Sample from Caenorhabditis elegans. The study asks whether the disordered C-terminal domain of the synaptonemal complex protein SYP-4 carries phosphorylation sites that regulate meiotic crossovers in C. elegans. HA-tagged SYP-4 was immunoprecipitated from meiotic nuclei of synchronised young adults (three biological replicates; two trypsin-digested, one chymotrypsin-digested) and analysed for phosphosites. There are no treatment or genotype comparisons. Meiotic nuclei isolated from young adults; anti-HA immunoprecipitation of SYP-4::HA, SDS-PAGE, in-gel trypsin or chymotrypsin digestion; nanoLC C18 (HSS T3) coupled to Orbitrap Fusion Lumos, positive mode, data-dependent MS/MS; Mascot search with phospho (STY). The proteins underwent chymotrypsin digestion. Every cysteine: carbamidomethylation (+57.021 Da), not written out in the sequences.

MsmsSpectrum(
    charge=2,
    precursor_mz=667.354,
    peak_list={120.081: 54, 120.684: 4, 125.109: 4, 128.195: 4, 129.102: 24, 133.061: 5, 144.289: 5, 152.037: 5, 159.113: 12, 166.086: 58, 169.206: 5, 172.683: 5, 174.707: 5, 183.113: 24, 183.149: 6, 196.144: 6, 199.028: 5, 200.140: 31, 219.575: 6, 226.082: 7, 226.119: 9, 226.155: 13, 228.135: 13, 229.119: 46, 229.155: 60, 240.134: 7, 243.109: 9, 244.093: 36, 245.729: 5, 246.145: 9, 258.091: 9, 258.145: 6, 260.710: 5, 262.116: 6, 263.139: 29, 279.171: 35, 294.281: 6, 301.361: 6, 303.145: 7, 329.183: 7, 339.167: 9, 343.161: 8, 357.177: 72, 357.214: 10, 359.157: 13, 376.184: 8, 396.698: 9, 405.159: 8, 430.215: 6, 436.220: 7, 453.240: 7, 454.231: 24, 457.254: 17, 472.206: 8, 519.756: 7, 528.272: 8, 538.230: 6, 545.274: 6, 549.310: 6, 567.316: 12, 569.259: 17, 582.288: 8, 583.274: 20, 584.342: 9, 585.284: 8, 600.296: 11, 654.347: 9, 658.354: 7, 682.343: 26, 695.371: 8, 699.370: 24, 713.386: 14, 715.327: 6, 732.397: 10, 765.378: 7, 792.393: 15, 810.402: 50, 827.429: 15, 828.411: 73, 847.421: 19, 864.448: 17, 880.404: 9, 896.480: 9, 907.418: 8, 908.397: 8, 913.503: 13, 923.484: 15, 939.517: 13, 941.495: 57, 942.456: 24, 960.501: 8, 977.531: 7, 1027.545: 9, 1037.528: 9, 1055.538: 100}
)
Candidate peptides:
1) LDQLDKDINLF (0.99)
PTMs: none
Calculated monoisotopic mass: 1332.6925 Da
Matched intensity: 56%
Backbone bonds with an ion: 9 of 10
Protein: Nucleolar protein 56 (nol-56, Q21276)
Position in protein: 178-188
Organism: Caenorhabditis elegans
Peak assignments:
- imm F, 120.081
- y1, 166.086
- internal IN-CO, 200.140
- internal IN, 228.135
- b2, 229.119
- internal DQ, 244.093
- y2, 279.171
- a3, 329.183
- b3-H2O, 339.167
- internal DIN, 343.161
- b3, 357.177
- internal LDK, 357.214
- internal DKD, 359.157
- y3-NH3, 376.184
- internal DQLD, 472.206
- b9-NH3²⁺, 519.756
- b9²⁺, 528.272
- b5, 585.284
- p-H2O²⁺, 658.354
- b6-H2O, 695.371
- b6, 713.386
- y6-NH3, 732.397
- b7-H2O, 810.402
- b7, 828.411
- y7-NH3, 847.421
- y7, 864.448
- a8, 913.503
- b8-H2O, 923.484
- b8, 941.495
- y8-NH3, 960.501
- y8, 977.531
- a9, 1027.545
- b9-H2O, 1037.528
- b9, 1055.538